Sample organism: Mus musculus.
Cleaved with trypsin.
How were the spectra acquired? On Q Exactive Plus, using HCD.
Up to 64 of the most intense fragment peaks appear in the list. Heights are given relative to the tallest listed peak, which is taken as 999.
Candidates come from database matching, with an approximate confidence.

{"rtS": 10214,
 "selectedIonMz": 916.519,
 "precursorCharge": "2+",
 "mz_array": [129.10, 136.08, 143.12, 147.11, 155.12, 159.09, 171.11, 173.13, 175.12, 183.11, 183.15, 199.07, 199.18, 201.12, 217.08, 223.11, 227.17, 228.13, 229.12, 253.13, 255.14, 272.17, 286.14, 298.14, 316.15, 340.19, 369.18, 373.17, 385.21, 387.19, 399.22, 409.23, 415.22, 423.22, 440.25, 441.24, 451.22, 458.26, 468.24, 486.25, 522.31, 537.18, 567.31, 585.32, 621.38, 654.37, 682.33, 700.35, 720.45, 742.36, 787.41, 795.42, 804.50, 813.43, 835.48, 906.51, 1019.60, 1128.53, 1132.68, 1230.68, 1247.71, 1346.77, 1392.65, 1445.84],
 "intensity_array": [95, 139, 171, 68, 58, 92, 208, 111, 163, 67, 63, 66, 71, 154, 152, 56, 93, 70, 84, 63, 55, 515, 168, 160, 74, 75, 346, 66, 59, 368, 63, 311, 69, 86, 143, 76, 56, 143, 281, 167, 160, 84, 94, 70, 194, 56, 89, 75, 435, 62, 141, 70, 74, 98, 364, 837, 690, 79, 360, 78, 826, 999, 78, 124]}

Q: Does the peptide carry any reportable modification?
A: None.

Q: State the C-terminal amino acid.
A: Arginine [R].

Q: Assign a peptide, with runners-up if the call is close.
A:
* GLDTVVDLLADVVLHPR: 99%

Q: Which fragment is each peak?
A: y12 1346.77, y8 906.51, y11 1247.71, y9 1019.60, y2 272.17, y6 720.45, b4 387.19, y7 835.48, y10 1132.68, b4-H2O 369.18, y3 409.23, b5-H2O 468.24, b2 171.11, y5 621.38, a2 143.12, b3 286.14, b5 486.25, y1 175.12, y4 522.31, int. DTV-H2O 298.14, int. TV 201.12, int. DT 217.08, a5 458.26, y13 1445.84, int. TV-CO 173.13, b8 813.43, b6-H2O 567.31, int. LL 227.17, b7-H2O 682.33, int. LD 229.12, y11-NH3 1230.68, b7 700.35, int. DTV 316.15, int. LL-CO 199.18, b8-H2O 795.42, b6 585.32, int. DTVV 415.22, int. TV-H2O 183.11, int. DT-H2O 199.07, int. LADV 399.22, int. ADVV 385.21, y2-NH3 255.14

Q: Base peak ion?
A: The signal at m/z 1346.77 is annotated y12: the last 12 residues (VDLLADVVLHPR), charge 1+.